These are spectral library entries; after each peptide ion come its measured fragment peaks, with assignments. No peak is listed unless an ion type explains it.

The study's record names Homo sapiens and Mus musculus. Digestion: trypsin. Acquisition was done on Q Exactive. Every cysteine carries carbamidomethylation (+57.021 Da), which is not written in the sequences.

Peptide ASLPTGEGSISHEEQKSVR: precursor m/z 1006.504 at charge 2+
175.119   13 y1
361.220   7 y3
746.405   6 y6
771.877   8 y14(2+)
861.924   12 y16-H2O(2+)
870.927   100 y16(2+)
875.450   9 y7
927.455   8 y17(2+)
970.990   7 y18(2+)
997.495   48 p-H2O(2+)
1012.520   11 y8
1099.537   27 y9
1299.652   7 y11
1356.679   17 y12
1542.745   10 y14
1740.839   23 y16
ID confidence: firm, 99%

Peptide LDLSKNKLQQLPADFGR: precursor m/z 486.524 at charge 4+
175.118   38 y1
201.123   42 a2
229.118   44 b2
232.140   52 y2
284.124   18 internal PAD
331.666   18 y6(2+)
379.208   79 y3
494.234   73 y4
565.272   38 y5
584.838   24 b10(2+)
632.866   17 b11-NH3(2+)
641.380   22 b11(2+)
662.324   100 y6
ID confidence: firm, 99%

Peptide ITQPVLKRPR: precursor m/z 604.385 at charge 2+
84.045   14 imm Q-NH3
84.081   22 imm K-NH3
86.097   86 imm L/I
101.071   64 imm Q
157.109   16 y1-H2O
175.119   28 y1
197.129   20 b2-H2O
215.138   13 b2
272.172   22 y2
325.188   24 b3-H2O
424.777   13 y7-NH3(2+)
433.289   100 y7(2+)
488.808   34 y8-NH3(2+)
497.320   26 y8(2+)
547.843   46 y9(2+)
556.368   12 y4
595.381   22 p-H2O(2+)
595.878   62 p-NH3(2+)
848.542   19 y7-NH3
865.571   64 y7
ID confidence: firm, 99%

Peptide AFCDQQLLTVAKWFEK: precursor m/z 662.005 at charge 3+
147.112   20 y1
159.091   8 imm W
173.128   25 internal TV-CO
191.117   100 a2
200.139   9 internal AK
201.123   15 internal TV
219.112   21 b2
244.091   9 internal DQ
258.144   9 y2-H2O
276.064   14 internal CD
276.155   9 y2
372.150   11 internal DQQ
404.122   17 internal CDQ
423.223   13 y3
532.179   14 internal CDQQ
561.320   9 y9(2+)
609.300   23 y4
737.404   38 y5
803.432   20 y13(2+)
808.433   27 y6
883.452   29 y14(2+)
883.951   38 y14(2+) iso1
907.504   18 y7
1008.550   40 y8
1121.635   32 y9
1234.712   14 y10
ID confidence: firm, 99%

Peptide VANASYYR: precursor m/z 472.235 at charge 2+
72.081   100 imm V
87.055   7 imm N
136.075   5 imm Y
143.117   38 a2
158.092   8 y1-NH3
171.112   26 b2
175.118   11 y1
186.087   8 internal AN
285.154   8 b3
321.153   3 y2-NH3
338.181   3 y2
501.242   7 y3
588.276   18 y4
659.312   15 y5
756.325   4 y6-NH3
773.355   29 y6
827.364   4 y7-NH3
844.394   12 y7
ID confidence: firm, 99%